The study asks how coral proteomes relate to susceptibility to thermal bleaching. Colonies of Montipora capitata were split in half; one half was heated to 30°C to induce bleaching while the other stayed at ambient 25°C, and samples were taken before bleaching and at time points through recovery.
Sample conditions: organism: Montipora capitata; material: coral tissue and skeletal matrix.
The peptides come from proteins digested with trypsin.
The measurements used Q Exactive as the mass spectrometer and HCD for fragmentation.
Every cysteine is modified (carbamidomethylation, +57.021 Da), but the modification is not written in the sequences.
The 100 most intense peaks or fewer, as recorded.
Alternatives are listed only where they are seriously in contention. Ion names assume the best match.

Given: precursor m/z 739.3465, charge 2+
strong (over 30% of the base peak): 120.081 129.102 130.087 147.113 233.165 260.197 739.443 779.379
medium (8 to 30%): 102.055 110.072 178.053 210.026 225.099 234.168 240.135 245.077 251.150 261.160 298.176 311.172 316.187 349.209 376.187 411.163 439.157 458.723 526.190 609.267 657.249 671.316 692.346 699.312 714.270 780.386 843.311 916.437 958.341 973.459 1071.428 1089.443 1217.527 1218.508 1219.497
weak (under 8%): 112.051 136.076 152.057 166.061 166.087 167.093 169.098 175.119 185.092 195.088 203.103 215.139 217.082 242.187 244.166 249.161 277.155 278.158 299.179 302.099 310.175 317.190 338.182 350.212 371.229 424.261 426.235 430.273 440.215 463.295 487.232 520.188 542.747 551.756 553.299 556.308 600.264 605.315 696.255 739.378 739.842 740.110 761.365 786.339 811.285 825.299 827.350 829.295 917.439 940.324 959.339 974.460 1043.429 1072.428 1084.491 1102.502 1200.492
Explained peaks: no ion series assigned
Best match: none found
Observed mass: 1476.678 Da